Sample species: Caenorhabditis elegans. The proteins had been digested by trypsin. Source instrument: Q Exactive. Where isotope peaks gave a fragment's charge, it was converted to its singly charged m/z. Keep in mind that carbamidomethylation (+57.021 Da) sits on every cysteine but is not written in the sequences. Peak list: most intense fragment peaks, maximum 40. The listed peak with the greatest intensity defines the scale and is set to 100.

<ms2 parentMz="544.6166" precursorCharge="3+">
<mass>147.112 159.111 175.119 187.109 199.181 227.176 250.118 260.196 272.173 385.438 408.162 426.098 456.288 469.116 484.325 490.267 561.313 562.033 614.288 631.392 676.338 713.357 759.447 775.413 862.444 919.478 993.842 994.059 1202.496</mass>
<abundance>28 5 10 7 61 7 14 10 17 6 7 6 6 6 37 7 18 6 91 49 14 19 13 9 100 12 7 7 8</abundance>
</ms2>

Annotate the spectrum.
y1+ +R 175.119, y2+ +P 272.173, y4+ +IV 484.325, y5+ +F 631.392, y6+ +Q 759.447, y7+ +C 919.478, b5+ 614.288, b6+ +V 713.357

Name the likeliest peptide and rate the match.
DRLNDVCQFIVPR
P(correct): 0.99
Also possible: none in contention

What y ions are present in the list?
y1, y2, y4, y5, y6 and y7.

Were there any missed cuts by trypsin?
Cleavage did not occur after R2; the total is 1.